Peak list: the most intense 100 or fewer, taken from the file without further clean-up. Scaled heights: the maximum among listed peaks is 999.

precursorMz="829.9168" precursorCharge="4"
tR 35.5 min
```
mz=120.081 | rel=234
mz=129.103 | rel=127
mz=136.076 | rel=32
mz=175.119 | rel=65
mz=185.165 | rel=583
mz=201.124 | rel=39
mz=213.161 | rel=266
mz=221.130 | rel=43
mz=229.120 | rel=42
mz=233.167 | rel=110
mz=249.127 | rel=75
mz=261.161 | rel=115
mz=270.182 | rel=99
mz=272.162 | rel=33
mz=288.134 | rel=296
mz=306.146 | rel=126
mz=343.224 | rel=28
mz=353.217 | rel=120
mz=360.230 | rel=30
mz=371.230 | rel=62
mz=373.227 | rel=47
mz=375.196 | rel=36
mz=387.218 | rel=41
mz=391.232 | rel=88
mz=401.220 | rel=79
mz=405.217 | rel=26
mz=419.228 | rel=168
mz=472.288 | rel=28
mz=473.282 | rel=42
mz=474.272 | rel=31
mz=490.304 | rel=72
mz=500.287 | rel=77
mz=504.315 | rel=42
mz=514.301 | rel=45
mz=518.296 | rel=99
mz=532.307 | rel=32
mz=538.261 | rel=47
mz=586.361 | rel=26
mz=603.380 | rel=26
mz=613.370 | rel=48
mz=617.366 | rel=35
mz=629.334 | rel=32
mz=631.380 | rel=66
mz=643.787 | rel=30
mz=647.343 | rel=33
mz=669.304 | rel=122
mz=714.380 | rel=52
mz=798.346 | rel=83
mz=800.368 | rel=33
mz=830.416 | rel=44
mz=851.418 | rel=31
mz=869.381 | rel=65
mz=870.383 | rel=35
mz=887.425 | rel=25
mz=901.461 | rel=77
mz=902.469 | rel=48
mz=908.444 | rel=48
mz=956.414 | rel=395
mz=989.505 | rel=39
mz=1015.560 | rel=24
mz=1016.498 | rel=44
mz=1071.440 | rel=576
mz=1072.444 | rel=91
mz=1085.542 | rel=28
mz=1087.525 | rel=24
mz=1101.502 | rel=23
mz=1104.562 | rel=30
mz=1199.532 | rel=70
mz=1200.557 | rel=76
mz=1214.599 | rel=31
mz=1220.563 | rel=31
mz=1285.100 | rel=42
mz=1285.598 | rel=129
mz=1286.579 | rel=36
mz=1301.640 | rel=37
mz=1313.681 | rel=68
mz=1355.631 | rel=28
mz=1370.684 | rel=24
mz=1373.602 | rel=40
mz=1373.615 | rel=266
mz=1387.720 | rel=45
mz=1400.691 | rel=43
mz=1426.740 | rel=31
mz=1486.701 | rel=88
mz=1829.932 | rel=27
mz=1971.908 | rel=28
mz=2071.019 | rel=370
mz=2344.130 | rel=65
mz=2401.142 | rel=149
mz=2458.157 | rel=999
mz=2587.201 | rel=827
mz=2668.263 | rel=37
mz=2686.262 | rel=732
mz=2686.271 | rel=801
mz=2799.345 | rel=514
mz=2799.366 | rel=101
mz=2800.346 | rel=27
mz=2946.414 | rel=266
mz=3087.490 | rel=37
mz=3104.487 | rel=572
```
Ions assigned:
y1 +R: 175.119
y3 +AE: 375.196
y4 +Y: 538.261
y5 +M: 669.304
y6 +E: 798.346
y7 +A: 869.381
y8 +S: 956.414
y9 +D: 1071.440
y10 +K: 1199.532
y11 +S: 1286.579
y11 2+: 643.787
y12 +S: 1373.602
y13 +L: 1486.701
y18: 2071.019
y21 +GTD: 2344.130
y22 +G: 2401.142
y23 +G: 2458.157
y24 +E: 2587.201
y25 +V: 2686.262
y26 +I: 2799.345
y27 +F: 2946.414
y28 3+ +T: 1016.498
y29 +G: 3104.487
b2 +VL: 213.161
b3 +G: 270.182
b4 +T: 371.230
b5 +F: 518.296
b6 +I: 631.380
y23-H2O 2+: 1220.563
y24-H2O 2+: 1285.100
y24-NH3 2+: 1285.598
y25-H2O: 2668.263
y29-NH3: 3087.490
b4-H2O: 353.217
b5-H2O: 500.287
b6-H2O: 613.370
a2: 185.165
a5: 490.304
internal LS: 201.124
internal VE: 229.120
internal FI-CO: 233.167
internal FI: 261.161
internal LGT: 272.162
internal GTF-H2O: 288.134
internal GTF: 306.146
internal FIV: 360.230
internal LGTF: 419.228
imm. F: 120.081
imm. Y: 136.076
y7 13C: 870.383
y9 13C: 1072.444
y26 13C: 2800.346
Candidate: VLGTFIVEGGGTDVRDTLLSSKDSAEMYAER
Confidence: near certain
Modified residues: none
Chemical formula: C142H230N38O51S
Calculated monoisotopic mass: 3315.6293 Da
Mass error: +2.7 ppm
Backbone bonds with an ion: 22 of 30
Protein's organism: Cucumis melo
Precursor neutral mass: 3315.638 Da
Residues the ladder does not order: V1-L2, G11-D13, V14-L18, A29-E30

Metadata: In terms of species, the sample is from Cucumis melo var. momordica. Sample conditions: material: phloem sap extracellular vesicles. Digestion protease: trypsin. Mass spectrometer: TripleTOF 5600.